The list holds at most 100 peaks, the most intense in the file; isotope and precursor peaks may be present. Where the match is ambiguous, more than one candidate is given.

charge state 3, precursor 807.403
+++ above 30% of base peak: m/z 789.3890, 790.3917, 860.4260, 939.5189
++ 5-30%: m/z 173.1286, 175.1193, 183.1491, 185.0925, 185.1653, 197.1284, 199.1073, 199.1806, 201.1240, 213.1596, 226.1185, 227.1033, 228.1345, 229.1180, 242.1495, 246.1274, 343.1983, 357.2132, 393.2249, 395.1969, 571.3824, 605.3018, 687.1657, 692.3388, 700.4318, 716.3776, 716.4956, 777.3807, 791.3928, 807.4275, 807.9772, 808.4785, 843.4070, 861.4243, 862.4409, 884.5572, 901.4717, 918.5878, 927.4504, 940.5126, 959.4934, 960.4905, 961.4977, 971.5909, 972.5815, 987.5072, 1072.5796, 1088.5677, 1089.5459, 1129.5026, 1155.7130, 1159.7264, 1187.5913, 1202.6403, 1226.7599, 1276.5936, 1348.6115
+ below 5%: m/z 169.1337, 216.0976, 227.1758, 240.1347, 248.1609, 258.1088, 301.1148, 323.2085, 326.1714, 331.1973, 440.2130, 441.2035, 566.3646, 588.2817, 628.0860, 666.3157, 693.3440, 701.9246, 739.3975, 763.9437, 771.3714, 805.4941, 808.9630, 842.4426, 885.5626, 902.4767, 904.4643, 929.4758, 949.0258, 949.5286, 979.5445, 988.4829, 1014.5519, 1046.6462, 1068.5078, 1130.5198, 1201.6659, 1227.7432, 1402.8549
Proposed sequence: no peptide assigned
Neutral mass: 2419.187 Da

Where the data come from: The sample originates from Homo sapiens. Recorded for this sample: strain: HEK293T; material: cells; treatment: paclitaxel (mitotic arrest); time: mitosis; medium: DMEM with 10% fetal bovine serum; extract: anti-FLAG immunoprecipitation, in-gel digest. Proteins were proteolysed with trypsin. Instrument: Q Exactive HF; fragmentation: HCD.